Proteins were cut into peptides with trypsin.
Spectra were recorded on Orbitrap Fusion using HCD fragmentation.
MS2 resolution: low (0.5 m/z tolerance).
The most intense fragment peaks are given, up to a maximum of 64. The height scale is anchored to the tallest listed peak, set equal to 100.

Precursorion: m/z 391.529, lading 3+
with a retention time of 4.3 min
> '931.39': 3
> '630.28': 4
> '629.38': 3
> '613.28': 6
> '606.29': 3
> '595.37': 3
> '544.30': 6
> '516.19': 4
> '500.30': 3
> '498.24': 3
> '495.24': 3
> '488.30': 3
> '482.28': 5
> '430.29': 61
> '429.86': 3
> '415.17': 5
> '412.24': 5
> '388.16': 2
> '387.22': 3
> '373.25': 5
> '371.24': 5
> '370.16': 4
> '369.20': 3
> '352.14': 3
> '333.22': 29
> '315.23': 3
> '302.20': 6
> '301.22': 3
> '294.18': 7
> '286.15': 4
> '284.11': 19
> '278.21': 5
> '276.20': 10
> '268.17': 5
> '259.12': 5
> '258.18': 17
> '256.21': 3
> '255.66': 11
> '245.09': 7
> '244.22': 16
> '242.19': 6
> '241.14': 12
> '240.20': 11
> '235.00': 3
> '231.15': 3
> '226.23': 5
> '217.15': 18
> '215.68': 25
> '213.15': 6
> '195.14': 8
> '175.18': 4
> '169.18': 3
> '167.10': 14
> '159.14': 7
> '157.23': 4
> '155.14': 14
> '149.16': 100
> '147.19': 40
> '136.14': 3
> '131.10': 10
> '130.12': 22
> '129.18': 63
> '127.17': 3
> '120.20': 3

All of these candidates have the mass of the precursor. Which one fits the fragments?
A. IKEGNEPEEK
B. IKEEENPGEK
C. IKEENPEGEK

Option B. Matching b and y ions: 6 for A, 13 for B and 9 for C.

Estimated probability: 0.99
Fragment annotation:
  129.18 y(1)-H2O
  147.19 y(1)
  167.10 y(3)++
  215.68 y(4)++
  258.18 y(2)-H2O
  276.20 y(2)
  333.22 y(3)
  371.24 b(3)
  430.29 y(4)
  482.28 b(4)-H2O
  500.30 b(4)
  544.30 y(5)
  629.38 b(5)
  931.39 y(8)